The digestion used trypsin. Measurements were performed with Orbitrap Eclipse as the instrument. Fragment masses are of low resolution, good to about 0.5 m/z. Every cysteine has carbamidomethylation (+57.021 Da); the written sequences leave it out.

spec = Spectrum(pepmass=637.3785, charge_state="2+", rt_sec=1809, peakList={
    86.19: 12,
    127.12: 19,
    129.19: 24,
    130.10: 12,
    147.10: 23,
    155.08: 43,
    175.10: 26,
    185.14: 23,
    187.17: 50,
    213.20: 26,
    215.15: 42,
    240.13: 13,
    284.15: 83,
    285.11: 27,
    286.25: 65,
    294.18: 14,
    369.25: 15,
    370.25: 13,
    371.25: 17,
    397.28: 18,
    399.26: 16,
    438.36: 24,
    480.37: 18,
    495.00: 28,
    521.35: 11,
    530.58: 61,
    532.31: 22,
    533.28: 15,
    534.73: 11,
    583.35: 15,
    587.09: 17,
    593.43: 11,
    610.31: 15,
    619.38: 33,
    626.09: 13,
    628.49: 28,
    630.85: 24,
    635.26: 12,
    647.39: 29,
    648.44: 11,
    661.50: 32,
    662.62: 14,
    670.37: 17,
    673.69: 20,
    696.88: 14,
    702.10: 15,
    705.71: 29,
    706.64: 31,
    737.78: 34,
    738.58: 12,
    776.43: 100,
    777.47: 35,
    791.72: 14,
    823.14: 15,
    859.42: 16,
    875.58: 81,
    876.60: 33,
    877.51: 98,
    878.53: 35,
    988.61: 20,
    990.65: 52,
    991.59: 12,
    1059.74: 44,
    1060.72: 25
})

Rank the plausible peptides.
TLAIVDKTGTVR
Assignment confidence: confident

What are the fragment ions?
175.10 → y1
661.50 → y6
776.43 → y7
875.58 → y8
438.36 → y8++
988.61 → y9
495.00 → y9++
1059.74 → y10
530.58 → y10++
587.09 → y11++
215.15 → b2
286.25 → b3
399.26 → b4
480.37 → b5-H2O
187.17 → a2
371.25 → a4 or b7++
628.49 → prec-H2O++
86.19 → imm L/I
662.62 → y6 isotope
777.47 → y7 isotope
876.60 → y8 isotope
1060.72 → y10 isotope

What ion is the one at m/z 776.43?
The ion observed at m/z 776.43 is y7. It represents the last 7 residues (DKTGTVR), charge 1+.

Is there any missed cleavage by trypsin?
Cleavage did not occur after K7; the total is 1.

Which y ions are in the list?
y1, y6, y7, y8, y9, y10 and y11.